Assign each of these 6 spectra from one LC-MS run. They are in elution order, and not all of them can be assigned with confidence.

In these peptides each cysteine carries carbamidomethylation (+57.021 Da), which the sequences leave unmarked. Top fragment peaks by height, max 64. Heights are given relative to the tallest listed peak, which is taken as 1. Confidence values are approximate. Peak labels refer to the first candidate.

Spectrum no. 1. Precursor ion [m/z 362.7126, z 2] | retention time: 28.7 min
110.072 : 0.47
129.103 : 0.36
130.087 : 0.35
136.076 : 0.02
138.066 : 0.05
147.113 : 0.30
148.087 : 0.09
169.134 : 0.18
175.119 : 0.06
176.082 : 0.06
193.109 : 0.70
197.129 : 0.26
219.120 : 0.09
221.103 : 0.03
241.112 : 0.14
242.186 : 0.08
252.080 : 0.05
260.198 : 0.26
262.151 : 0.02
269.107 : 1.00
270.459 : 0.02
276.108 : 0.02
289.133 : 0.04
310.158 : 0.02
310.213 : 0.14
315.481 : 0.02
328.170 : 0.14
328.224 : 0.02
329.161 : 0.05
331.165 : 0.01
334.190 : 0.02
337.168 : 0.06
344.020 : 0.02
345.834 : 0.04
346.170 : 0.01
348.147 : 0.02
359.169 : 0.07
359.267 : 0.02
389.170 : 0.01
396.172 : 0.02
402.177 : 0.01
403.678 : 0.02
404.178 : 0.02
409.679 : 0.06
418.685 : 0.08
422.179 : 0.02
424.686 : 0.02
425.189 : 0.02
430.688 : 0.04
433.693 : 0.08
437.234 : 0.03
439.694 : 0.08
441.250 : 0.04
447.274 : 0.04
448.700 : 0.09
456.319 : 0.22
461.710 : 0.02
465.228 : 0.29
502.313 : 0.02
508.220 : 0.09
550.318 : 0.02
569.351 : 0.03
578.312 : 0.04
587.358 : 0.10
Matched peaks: 269.107 [b2] | 110.072 [immonium H] | 129.103 [y1-H2O] | 130.087 [y1-NH3] | 147.113 [y1] | 465.228 [b4] | 260.198 [y2] | 197.129 [internal PV] | 456.319 [y4] | 169.134 [internal PV-CO] | 241.112 [a2] | 310.213 [internal PVL] | 328.170 [internal MPV] | 587.358 [y5] | 242.186 [y2-H2O] | 578.312 [b5] | 441.250 [internal MPVL] | 437.234 [a4] | 550.318 [a5] | 359.267 [y3] | 348.147 [b3-H2O]
Rank 1: HMPVLK
Estimated confidence: very strong

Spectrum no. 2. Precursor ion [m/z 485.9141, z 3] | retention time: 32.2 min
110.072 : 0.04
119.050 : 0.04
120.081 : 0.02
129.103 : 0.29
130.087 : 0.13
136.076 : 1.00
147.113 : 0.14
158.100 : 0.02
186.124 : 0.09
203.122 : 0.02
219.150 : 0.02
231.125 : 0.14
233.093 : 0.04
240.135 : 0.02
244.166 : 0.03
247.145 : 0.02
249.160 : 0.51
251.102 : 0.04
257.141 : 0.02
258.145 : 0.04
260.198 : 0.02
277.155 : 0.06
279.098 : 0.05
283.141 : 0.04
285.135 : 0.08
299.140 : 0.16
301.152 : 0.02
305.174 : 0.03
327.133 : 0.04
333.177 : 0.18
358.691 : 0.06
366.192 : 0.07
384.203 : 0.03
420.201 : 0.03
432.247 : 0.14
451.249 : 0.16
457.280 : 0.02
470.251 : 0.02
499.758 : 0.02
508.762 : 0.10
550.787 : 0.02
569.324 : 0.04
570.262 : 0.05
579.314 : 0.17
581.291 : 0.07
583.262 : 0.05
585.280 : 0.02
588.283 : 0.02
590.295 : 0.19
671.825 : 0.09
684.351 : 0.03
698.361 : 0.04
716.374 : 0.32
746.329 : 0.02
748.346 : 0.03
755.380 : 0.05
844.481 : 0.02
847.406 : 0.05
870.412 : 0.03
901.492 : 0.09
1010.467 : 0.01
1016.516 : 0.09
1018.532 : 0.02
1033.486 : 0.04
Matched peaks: 136.076 [immonium Y] | 249.160 [a2] | 716.374 [y6] | 129.103 [y1-H2O] | 590.295 [y10 2+] | 333.177 [y3] | 579.314 [y5] | 299.140 [internal YY-CO] | 451.249 [y8 2+] | 432.247 [y4] | 147.113 [y1] | 130.087 [y1-NH3] | 508.762 [y9 2+] | 186.124 [internal GK] | 671.825 [y11 2+] | 1016.516 [y9] | 901.492 [y8] | 285.135 [internal HF] | 581.291 [y10-H2O 2+] | 358.691 [y6 2+] | 277.155 [b2] | 279.098 [internal YD] | 698.361 [y6-H2O] | 251.102 [internal YD-CO] | 110.072 [immonium H] | 258.145 [y2-H2O] | 327.133 [internal YY] | 384.203 [internal HFV] | 120.081 [immonium F] | 257.141 [internal HF-CO] | 499.758 [y9-H2O 2+] | 301.152 [internal DGK] | 470.251 [internal GKHF] | 247.145 [internal FV] | 219.150 [internal FV-CO]
Rank 1: LYYDGKHFVGEK
Estimated confidence: very strong

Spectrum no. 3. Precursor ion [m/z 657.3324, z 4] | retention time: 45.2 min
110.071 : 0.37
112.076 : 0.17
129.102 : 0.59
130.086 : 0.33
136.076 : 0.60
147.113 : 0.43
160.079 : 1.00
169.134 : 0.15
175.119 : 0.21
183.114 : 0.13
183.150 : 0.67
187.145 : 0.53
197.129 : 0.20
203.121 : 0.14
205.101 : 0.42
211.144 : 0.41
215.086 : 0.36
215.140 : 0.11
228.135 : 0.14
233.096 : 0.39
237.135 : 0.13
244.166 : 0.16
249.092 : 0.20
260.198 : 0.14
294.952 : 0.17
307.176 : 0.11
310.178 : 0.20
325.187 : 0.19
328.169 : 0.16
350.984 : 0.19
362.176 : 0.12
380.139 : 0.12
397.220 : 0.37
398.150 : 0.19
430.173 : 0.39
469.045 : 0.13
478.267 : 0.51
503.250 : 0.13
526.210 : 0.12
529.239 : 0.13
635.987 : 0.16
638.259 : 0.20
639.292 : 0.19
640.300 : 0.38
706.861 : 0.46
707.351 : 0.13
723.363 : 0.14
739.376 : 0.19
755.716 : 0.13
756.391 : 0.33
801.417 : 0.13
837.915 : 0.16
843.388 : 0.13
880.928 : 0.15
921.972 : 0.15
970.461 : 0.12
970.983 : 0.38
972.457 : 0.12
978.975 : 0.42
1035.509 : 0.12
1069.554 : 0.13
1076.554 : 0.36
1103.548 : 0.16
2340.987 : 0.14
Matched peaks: 136.076 [immonium Y] | 129.102 [y1-H2O] | 478.267 [y4] | 706.861 [y12 2+] | 147.113 [y1] | 430.173 [internal YEH] | 970.983 [y16 2+] | 110.071 [immonium H] | 756.391 [y13 2+] | 130.086 [y1-NH3] | 249.092 [b2] | 310.178 [y2] | 739.376 [internal PIYEHV] | 325.187 [internal INP] | 880.928 [y15-NH3 2+] | 755.716 [y19 3+] | 529.239 [internal YEHV] | 503.250 [internal PIYE] | 362.176 [b3]
Rank 1: M(+15.99)TINPIYEHVGYTTLNREPAYK
Estimated confidence: moderate
Close rivals: MTINPIYEH(+15.99)VGYTTLNREPAYK - very weak
These differ only in where the modification sits.

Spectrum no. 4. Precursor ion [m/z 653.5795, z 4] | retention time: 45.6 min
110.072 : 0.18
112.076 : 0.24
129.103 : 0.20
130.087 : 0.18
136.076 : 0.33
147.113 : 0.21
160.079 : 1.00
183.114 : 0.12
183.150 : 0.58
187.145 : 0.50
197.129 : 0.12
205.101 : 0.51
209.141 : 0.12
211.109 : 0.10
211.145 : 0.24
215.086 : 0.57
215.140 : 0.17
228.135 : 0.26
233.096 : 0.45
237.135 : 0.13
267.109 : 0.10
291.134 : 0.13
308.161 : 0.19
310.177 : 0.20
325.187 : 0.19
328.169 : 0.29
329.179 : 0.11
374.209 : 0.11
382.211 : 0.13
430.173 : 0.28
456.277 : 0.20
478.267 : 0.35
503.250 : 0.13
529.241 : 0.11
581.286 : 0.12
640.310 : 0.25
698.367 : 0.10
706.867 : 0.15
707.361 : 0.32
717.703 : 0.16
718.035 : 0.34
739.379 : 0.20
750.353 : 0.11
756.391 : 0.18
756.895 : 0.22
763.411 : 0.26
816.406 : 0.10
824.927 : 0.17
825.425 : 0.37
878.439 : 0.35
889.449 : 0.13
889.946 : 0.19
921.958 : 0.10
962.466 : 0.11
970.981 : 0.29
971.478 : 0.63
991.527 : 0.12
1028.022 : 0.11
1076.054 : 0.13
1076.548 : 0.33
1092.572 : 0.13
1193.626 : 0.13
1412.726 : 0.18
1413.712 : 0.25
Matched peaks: 971.478 [y16 2+] | 183.150 [internal PI-CO] | 215.086 [b2-H2O] | 205.101 [a2] | 187.145 [internal TI-CO] | 233.096 [b2] | 825.425 [y14 2+] | 878.439 [y7] | 478.267 [y4] | 718.035 [y18 3+] | 136.076 [immonium Y] | 1076.548 [y18 2+] | 707.361 [y12 2+] | 328.169 [b3-H2O] | 430.173 [internal YEH] | 763.411 [y6] | 228.135 [internal IN] | 640.310 [internal PIYEH] | 1413.712 [y12] | 211.145 [internal PI] | 756.895 [y13 2+] | 147.113 [y1] | 129.103 [y1-H2O] | 310.177 [y2] | 739.379 [internal PIYEHV] | 889.946 [y15 2+] | 325.187 [internal INP] | 130.087 [y1-NH3] | 110.072 [immonium H] | 215.140 [internal TI] | 503.250 [internal PIYE] | 1092.572 [y9] | 1193.626 [y10] | 382.211 [y6 2+] | 237.135 [internal HV] | 209.141 [internal HV-CO] | 991.527 [y8] | 197.129 [internal TI-H2O] | 1028.022 [y17 2+] | 529.241 [internal YEHV] | 374.209 [internal PIY] | 962.466 [b8] | 816.406 [b7-NH3] | 267.109 [internal EH]
Rank 1: MTINPIYEHVGYTTLN(+0.98)REPAYK
Estimated confidence: very strong

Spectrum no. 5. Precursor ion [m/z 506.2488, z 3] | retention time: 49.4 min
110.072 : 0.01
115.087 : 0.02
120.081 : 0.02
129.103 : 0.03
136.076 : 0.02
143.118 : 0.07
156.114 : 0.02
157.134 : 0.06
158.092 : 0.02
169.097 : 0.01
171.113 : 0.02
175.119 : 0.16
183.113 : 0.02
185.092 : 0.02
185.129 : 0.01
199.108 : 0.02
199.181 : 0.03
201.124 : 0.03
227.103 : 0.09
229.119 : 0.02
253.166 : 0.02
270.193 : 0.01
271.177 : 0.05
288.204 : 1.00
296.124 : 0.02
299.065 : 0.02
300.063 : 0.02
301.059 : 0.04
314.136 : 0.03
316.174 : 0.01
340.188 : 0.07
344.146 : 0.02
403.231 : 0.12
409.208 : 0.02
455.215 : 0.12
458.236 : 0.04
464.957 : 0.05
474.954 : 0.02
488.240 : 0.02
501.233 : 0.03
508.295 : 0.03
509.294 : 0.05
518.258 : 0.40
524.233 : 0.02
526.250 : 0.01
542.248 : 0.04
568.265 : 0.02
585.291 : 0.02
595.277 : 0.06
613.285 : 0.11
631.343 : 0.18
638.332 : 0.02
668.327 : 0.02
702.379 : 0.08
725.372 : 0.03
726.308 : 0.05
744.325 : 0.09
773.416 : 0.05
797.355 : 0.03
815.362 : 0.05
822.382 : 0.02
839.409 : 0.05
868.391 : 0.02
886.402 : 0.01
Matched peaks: 288.204 [y2] | 518.258 [y4] | 631.343 [y5] | 175.119 [y1] | 403.231 [y3] | 455.215 [internal PELD] | 613.285 [b6] | 744.325 [b7] | 227.103 [internal PE] | 702.379 [y6] | 340.188 [internal PEL] | 157.134 [internal AL-CO] | 595.277 [b6-H2O] | 773.416 [y7] | 271.177 [y2-NH3] | 726.308 [b7-H2O] | 815.362 [b8] | 542.248 [b5] | 501.233 [y4-NH3] | 314.136 [b3] | 797.355 [b8-H2O] | 201.124 [internal LD-CO] | 185.092 [b2] | 524.233 [b5-H2O] | 158.092 [y1-NH3] | 344.146 [internal LN(+0.98)D] | 199.108 [internal PE-CO] | 229.119 [internal LD] | 585.291 [a6] | 409.208 [b4-H2O] | 296.124 [b3-H2O] | 868.391 [b9-H2O] | 886.402 [b9] | 185.129 [internal AL] | 526.250 [internal PELDA] | 316.174 [y5 2+] | 270.193 [y2-H2O]
Rank 1: SPELDAMAALN(+0.98)DIR
Estimated confidence: very strong

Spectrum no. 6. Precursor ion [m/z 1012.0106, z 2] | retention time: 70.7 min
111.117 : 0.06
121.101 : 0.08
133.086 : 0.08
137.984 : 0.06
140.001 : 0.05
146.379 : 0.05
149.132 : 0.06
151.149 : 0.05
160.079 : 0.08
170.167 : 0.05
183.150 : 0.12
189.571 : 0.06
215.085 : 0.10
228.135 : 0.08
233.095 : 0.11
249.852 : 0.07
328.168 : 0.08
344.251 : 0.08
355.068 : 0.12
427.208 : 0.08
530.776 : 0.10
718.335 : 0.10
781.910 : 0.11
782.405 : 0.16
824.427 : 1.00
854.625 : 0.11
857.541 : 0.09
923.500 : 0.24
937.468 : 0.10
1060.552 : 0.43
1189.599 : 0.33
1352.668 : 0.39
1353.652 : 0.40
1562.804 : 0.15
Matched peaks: 824.427 [y7] | 1060.552 [y9] | 1352.668 [y11] | 1189.599 [y10] | 923.500 [y8] | 782.405 [y13 2+ isotope] | 1562.804 [y13] | 233.095 [b2] | 781.910 [y13 2+] | 937.468 [y16-NH3 2+] | 215.085 [b2-H2O] | 530.776 [y9 2+] | 328.168 [b3-H2O] | 228.135 [internal IN]
Rank 1: MTINPIYEHVGYTTLNR selected as M+1
Estimated confidence: strong

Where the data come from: organism=Homo sapiens. enzyme=trypsin. The technique used to fragment the peptides was HCD.